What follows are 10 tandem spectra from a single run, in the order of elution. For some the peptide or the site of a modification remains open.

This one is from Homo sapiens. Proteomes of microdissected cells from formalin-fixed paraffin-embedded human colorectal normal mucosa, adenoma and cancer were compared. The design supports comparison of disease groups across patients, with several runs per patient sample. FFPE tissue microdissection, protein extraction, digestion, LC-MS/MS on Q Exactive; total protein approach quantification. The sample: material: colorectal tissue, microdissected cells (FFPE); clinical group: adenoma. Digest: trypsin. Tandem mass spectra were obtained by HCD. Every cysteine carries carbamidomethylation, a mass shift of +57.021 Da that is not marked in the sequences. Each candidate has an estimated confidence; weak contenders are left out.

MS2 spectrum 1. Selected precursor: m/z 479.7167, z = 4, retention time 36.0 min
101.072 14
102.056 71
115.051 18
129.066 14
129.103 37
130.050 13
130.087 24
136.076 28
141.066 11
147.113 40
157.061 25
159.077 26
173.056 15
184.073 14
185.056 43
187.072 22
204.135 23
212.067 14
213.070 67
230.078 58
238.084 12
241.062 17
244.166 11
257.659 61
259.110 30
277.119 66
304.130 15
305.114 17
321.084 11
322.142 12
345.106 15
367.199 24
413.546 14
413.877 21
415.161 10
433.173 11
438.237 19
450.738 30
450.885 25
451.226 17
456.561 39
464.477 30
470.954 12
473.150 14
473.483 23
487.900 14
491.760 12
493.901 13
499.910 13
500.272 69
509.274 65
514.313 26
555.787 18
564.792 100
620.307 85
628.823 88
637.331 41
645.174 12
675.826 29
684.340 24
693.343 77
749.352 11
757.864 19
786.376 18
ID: N[Deamidated]NDGEEQEVRDDNRPK
Certainty: 70%
Other candidates: NN[Deamidated]DGEEQEVRDDNRPK (prob. 30%)
The doubt is over which residue is modified.
Identified fragments (first sequence):
101.07,immonium Q
102.06,immonium E
129.10,y1-H2O
130.09,y1-NH3
147.11,y1
159.08,int. GE-CO
173.06,int. DG
187.07,int. GE
212.07,b2-H2O
230.08,b2
244.17,y2
257.66,y4++
345.11,b3
450.74,y7++
491.76,y8-NH3++
500.27,y8++
514.31,y4
555.79,y9-H2O++
564.79,y9++
620.31,y10-NH3++
628.82,y10++
684.34,y11-H2O++
693.34,y11++
749.35,y12-NH3++
757.86,y12++
786.38,y13++

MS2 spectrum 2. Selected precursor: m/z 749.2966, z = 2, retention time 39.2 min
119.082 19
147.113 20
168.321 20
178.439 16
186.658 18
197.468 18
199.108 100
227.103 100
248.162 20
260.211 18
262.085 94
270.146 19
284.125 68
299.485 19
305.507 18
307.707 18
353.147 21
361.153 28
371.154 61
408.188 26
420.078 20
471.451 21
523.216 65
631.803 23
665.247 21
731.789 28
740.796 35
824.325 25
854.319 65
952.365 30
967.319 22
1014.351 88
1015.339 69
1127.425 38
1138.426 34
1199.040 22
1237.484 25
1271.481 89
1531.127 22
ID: PEGSICSEDDCTK
Certainty: 99%
Identified fragments:
147.11,y1
199.11,a2
227.10,b2
248.16,y2
262.09,int. CT
284.13,b3
353.15,b4-H2O
361.15,int. SIC
371.15,b4
408.19,y3
523.22,y4
740.80,parent-NH3++
854.32,y7
1014.35,y8
1127.43,y9
1271.48,y11

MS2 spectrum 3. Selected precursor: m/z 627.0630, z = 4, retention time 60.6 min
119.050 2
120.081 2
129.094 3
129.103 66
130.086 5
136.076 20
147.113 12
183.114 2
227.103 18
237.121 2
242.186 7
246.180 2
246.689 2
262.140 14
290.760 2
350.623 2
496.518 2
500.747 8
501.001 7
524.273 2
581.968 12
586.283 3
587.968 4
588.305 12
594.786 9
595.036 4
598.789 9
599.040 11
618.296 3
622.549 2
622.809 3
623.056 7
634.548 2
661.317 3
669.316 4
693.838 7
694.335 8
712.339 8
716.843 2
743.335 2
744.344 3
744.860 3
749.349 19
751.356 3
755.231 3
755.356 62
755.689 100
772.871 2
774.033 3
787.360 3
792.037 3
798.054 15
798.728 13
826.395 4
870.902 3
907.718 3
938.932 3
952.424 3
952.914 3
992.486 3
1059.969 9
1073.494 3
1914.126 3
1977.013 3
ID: LKEEENTVGRRGEGAEPQ[Deamidated]YVDK
Certainty: 45%
Other candidates: LKEEEN[Deamidated]TVGRRGEGAEPQYVDK (prob. 40%)
The doubt is over which residue is modified.
Identified fragments (first sequence):
129.10,y1-H2O
130.09,y1-NH3
136.08,immonium Y
147.11,y1
242.19,b2
262.14,y2
500.75,b9++
524.27,y4
588.31,y16+++
598.79,y21++++
599.04,y21++++ M+1
622.55,parent-H2O++++
622.81,parent-NH3++++
623.06,parent-NH3++++ M+1
661.32,b18+++
669.32,y18+++
712.34,y19+++
744.86,y13-NH3++
755.36,y20+++
755.69,y20+++ M+1
772.87,y14-H2O++
798.05,y21+++
826.40,b7-H2O

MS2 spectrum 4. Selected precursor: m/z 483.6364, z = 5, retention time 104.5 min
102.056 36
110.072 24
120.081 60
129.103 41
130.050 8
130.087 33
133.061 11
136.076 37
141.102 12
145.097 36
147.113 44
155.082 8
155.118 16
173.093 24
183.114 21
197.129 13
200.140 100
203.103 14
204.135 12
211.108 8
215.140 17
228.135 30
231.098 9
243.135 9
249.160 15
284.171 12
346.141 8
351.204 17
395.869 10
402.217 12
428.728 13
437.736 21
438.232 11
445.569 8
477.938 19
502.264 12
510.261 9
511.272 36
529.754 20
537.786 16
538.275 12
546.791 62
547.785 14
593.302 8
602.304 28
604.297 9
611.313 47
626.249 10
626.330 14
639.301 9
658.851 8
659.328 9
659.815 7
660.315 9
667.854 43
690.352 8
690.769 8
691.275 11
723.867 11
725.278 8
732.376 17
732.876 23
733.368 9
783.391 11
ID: NLTASDM[Oxidation]TTELEAFAHRPEHK
Certainty: 99%
Identified fragments:
102.06,immonium E
110.07,immonium H
120.08,immonium F
129.10,y1-H2O
130.09,y1-NH3
145.10,int. TA-CO
147.11,y1
155.08,int. TA-H2O
173.09,int. TA
197.13,int. LT-H2O
200.14,a2
203.10,int. TT
211.11,b2-NH3
215.14,int. LT
228.14,b2
231.10,int. TE
243.14,int. EL
284.17,y2
402.22,y6++
428.73,y7-H2O++
437.74,y7++
445.57,y11+++
502.26,y8-H2O++
511.27,y8++
537.79,y9-H2O++
538.28,y9-NH3++
546.79,y9++
602.30,y10-H2O++
604.30,parent++++
611.31,y10++
658.85,y11-H2O++
667.85,y11++
723.87,y12-NH3++
732.38,y12++
732.88,y12++ M+1

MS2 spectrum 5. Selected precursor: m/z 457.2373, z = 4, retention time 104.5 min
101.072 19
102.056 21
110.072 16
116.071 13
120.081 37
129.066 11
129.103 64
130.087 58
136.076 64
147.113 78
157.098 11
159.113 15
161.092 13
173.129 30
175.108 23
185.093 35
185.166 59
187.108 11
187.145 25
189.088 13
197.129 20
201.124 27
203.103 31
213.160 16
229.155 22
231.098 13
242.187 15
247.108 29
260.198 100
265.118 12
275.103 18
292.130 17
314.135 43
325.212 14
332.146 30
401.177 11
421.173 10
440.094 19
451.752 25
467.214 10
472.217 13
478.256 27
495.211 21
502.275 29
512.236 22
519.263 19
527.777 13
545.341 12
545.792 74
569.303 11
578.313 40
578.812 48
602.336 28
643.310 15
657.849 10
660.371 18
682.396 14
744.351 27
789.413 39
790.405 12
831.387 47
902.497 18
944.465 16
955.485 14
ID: TTEYQLSTLEERDIK
Certainty: 99%
Identified fragments:
101.07,immonium Q
102.06,immonium E
129.10,y1-H2O
130.09,y1-NH3
136.08,immonium Y
147.11,y1
161.09,int. ST-CO
173.13,int. LS-CO
175.11,a2
185.09,b2-H2O
189.09,int. ST
201.12,int. LS
203.10,b2
231.10,int. TE
242.19,y2-H2O
260.20,y2
292.13,int. YQ
314.14,b3-H2O
332.15,b3
401.18,int. ERD
421.17,int. EYQ
451.75,y7++
467.21,a4
495.21,b4
502.28,y8++
545.79,y9++
602.34,y10++
657.85,y11-NH3++
660.37,y5
789.41,y6
902.50,y7

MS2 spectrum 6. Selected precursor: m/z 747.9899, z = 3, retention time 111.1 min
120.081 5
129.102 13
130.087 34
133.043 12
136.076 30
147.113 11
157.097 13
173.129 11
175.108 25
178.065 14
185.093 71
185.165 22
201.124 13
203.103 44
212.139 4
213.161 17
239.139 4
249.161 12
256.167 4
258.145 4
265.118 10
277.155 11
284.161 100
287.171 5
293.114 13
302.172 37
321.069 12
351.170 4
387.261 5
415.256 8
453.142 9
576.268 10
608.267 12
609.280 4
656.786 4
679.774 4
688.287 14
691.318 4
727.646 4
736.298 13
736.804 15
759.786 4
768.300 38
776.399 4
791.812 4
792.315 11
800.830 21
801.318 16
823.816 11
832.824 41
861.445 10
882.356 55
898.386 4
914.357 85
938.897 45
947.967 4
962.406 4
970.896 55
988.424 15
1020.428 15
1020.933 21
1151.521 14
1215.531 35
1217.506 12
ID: TTVLYECCPGYMRMEGM[Oxidation]K
Certainty: 85%
Other candidates: TTVLYECCPGYMRM[Oxidation]EGMK (prob. 5%); TTVLYECCPGYM[Oxidation]RMEGMK (prob. 5%)
The doubt is over which residue is modified.
Identified fragments (first sequence):
129.10,y1-H2O
130.09,y1-NH3
133.04,immonium C(cam)
136.08,immonium Y
147.11,y1
173.13,int. TV-CO
175.11,a2
185.09,b2-H2O
185.17,int. VL-CO
201.12,int. TV
203.10,b2
213.16,int. VL
249.16,int. LY-CO
265.12,int. YE-CO
277.16,int. LY
284.16,b3-H2O
287.17,y3-CH4SO
293.11,int. YE
302.17,b3
321.07,int. CC
351.17,y3
387.26,a4
415.26,b4
453.14,int. YEC
576.27,y10-CH4SO++
608.27,y10++
679.77,y11-NH3++
688.29,y11++
736.30,y12-CH4SO++
736.80,y12-CH4SO++ M+1
759.79,y12-NH3++
768.30,y12++
823.82,y13-H2O++
832.82,y13++
882.36,y14-CH4SO++
898.39,y7
914.36,y14++
938.90,y15-CH4SO++
970.90,y15++
1020.43,y16++
1020.93,y16++ M+1
1215.53,y10

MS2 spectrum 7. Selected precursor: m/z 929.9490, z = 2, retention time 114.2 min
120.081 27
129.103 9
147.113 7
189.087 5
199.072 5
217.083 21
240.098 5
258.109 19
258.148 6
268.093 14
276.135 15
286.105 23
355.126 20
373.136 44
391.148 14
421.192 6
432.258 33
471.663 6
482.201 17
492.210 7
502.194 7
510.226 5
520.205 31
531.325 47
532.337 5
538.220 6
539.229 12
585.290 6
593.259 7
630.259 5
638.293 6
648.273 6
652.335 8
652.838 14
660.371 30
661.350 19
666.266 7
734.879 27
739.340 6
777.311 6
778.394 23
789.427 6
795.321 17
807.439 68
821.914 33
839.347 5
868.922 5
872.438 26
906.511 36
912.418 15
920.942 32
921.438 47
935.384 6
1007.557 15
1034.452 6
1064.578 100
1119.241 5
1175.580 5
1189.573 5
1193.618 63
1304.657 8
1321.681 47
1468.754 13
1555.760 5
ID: DTSSFQEGTVFEVREK
Certainty: 99%
Identified fragments:
120.08,immonium F
129.10,y1-H2O
147.11,y1
189.09,a2
199.07,b2-H2O
217.08,b2
240.10,int. QE-H2O
258.11,int. QE
258.15,y2-H2O
276.14,int. FQ
286.11,b3-H2O
373.14,b4-H2O
391.15,b4
432.26,y3
492.21,int. SFQE
520.21,b5-H2O
531.33,y4
538.22,b5
648.27,b6-H2O
652.34,y11-H2O++
652.84,y11-NH3++
660.37,y5
661.35,y11++
666.27,b6
734.88,y12++
777.31,b7-H2O
778.39,y13++
789.43,y6-H2O
795.32,b7
807.44,y6
821.91,y14++
872.44,y15++
906.51,y7
920.94,parent-H2O++
921.44,parent-NH3++
935.38,b9-H2O
1007.56,y8
1034.45,b10-H2O
1064.58,y9
1193.62,y10
1304.66,y11-NH3
1321.68,y11
1468.75,y12

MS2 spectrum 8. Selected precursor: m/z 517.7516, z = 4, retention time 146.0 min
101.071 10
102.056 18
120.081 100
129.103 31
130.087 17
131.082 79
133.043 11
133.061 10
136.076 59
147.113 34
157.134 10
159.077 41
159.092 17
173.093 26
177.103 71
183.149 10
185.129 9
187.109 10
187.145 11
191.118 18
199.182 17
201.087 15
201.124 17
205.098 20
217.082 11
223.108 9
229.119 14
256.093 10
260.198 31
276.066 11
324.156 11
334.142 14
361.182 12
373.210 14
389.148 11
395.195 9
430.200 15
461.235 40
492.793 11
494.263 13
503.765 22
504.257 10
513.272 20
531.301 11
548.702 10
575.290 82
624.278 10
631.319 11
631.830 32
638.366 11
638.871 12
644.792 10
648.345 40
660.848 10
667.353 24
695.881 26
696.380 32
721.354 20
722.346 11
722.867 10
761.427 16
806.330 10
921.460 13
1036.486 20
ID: GFGTDEQAIIDCLGSRSNK
Certainty: 99%
Identified fragments:
101.07,immonium Q
102.06,immonium E
120.08,immonium F
129.10,y1-H2O
130.09,y1-NH3
131.08,y2++
133.04,immonium C(cam)
147.11,y1
157.13,int. AI-CO
159.08,int. GT
177.10,a2
185.13,int. AI
201.12,int. ID-CO
205.10,b2
217.08,int. TD
229.12,int. ID
276.07,int. DC
389.15,int. IDC
461.24,y8++
575.29,y10++
631.32,y6-NH3
631.83,y11++
648.35,y6
667.35,y12++
722.87,y13-NH3++
761.43,y7
806.33,b8
921.46,y8
1036.49,y9

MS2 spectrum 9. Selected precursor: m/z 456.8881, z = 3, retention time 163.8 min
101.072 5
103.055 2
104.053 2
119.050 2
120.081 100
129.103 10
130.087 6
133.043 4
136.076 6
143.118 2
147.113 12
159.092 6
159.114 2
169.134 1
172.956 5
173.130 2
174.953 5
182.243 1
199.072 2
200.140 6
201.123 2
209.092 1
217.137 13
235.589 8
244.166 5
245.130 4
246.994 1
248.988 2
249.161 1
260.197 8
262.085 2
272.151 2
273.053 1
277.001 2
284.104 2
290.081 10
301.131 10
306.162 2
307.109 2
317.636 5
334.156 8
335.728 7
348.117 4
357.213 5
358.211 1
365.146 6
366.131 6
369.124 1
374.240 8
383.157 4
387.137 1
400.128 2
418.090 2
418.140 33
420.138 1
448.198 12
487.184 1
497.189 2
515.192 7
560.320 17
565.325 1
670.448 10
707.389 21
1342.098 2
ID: CEQPFFWNIK
Certainty: 99%
Identified fragments:
101.07,immonium Q
120.08,immonium F
129.10,y1-H2O
130.09,y1-NH3
133.04,a1
147.11,y1
159.09,immonium W
245.13,int. PF
260.20,y2
262.09,a2
272.15,y4-NH3++
290.08,b2
301.13,int. WN
306.16,int. FW-CO
334.16,int. FW
357.21,y3-NH3
374.24,y3
400.13,b3-H2O
418.14,b3
448.20,int. FWN
515.19,b4
560.32,y4
707.39,y5

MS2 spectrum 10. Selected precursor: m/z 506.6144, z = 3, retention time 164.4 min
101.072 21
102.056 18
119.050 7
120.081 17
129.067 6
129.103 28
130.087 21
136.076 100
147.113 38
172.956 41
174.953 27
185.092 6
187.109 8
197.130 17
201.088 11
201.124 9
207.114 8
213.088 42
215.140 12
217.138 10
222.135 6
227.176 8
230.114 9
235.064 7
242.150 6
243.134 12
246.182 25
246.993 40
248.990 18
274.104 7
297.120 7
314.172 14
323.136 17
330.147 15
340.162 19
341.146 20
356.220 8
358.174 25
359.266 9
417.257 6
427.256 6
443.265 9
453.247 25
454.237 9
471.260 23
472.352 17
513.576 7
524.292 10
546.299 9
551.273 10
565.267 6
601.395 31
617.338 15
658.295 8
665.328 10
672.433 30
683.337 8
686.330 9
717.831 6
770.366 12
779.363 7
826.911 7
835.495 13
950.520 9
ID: QTQIPDYAELIVK
Certainty: 99%
Identified fragments:
101.07,a1
102.06,immonium E
129.10,y1-H2O
130.09,y1-NH3
136.08,immonium Y
147.11,y1
201.09,int. AE
213.09,b2-NH3
215.14,int. EL-CO
227.18,int. LI
230.11,b2
242.15,int. QI
243.13,int. EL
246.18,y2
314.17,int. AEL
340.16,b3-H2O
341.15,b3-NH3
356.22,int. ELI
358.17,b3
359.27,y3
427.26,int. AELI
443.27,a4
453.25,b4-H2O
454.24,b4-NH3
471.26,b4
472.35,y4
524.29,y9++
601.40,y5
665.33,b6-H2O
672.43,y6
683.34,b6
835.50,y7
950.52,y8